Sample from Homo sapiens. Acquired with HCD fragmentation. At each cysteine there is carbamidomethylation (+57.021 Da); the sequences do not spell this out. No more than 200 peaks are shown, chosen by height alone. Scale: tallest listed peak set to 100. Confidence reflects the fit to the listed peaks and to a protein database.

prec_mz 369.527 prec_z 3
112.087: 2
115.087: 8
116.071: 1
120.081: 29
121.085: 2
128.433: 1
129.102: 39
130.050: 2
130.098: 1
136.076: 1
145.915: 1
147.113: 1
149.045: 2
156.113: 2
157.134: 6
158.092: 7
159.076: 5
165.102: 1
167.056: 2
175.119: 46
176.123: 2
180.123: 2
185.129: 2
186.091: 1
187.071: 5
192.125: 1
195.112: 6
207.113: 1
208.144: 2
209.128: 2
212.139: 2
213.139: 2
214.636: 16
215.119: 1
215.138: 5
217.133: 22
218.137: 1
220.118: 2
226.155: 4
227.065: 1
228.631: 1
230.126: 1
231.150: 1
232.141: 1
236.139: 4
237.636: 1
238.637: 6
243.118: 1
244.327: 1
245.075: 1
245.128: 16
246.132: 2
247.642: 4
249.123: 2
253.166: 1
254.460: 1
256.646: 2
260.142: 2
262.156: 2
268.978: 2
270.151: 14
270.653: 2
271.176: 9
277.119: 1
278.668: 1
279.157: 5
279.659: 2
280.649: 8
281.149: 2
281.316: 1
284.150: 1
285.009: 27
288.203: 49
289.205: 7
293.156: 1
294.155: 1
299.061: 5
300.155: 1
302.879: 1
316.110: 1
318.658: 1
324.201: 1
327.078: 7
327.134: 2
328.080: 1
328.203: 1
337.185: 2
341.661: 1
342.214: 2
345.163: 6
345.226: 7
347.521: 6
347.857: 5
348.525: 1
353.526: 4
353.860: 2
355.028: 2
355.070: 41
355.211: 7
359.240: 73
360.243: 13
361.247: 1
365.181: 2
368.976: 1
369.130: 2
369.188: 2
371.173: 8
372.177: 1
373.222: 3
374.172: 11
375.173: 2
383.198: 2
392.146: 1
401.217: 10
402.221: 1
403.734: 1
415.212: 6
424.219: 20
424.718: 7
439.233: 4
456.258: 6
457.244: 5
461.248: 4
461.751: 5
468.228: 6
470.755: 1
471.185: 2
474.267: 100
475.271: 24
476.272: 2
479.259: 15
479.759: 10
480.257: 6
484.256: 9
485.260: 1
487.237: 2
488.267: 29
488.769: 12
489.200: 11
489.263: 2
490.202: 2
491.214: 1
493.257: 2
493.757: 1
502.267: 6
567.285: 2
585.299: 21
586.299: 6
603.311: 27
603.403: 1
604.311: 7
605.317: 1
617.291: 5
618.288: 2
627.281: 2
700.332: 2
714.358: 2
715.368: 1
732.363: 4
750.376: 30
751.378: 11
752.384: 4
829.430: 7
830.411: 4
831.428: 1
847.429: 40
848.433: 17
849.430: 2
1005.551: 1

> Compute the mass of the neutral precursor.
Take the m/z, subtract 1.00728, multiply what remains by 3, and you get 1105.559 Da.

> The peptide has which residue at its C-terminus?
Arginine, R.

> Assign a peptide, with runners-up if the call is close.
{"MKPFEDALR": 0.99}

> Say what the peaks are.
immonium R-17: 112.09
immonium F: 120.08
immonium F 13C: 121.09
AL-28 internal: 157.13
y1-17: 158.09
DA-28 internal: 159.08
y1: 175.12
y1 13C: 176.12
y3(2+): 180.12
AL internal: 185.13
DA internal: 187.07
PF-28 internal: 217.13
PF-28 internal 13C: 218.14
KP internal: 226.16
ED-18 internal: 227.07
y4-18(2+): 228.63
y4(2+): 237.64
b2-17: 243.12
ED internal: 245.08
PF internal: 245.13
PF internal 13C: 246.13
FE-28 internal: 249.12
b2: 260.14
y2-17: 271.18
FE internal: 277.12
y2: 288.20
y2 13C: 289.21
y5-18(2+): 293.16
DAL internal: 300.16
y3-17: 342.21
y3: 359.24
y3 13C: 360.24
y3 13C2: 361.25
KPF internal: 373.22
PFE internal: 374.17
PFE internal 13C: 375.17
FED internal: 392.15
y7-18(2+): 415.21
y7(2+): 424.22
y7(2+) 13C: 424.72
y4-18: 456.26
y4-17: 457.24
y4: 474.27
y4 13C: 475.27
y4 13C2: 476.27
y8-18(2+): 479.26
y8-18(2+) 13C: 479.76
y8-18(2+) 13C2: 480.26
b4-17: 487.24
y8(2+): 488.27
y8(2+) 13C: 488.77
PFED internal: 489.20
PFED internal 13C: 490.20
KPFE internal: 502.27
y5-18: 585.30
y5-18 13C: 586.30
y5: 603.31
y5 13C: 604.31
y5 13C2: 605.32
y6-18: 732.36
y6: 750.38
y6 13C: 751.38
y6 13C2: 752.38
y7-17: 830.41
y7: 847.43
y7 13C: 848.43
y7 13C2: 849.43

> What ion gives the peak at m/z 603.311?
What appears at m/z 603.311 is y5, namely the last 5 residues (EDALR), charge 1+.

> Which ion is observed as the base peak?
The signal at m/z 474.267 corresponds to y4, namely the last 4 residues (DALR), charge 1+.

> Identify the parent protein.
SHC-transforming protein 1 (SHC1, P29353), residues 461 to 469.

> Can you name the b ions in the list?
b2.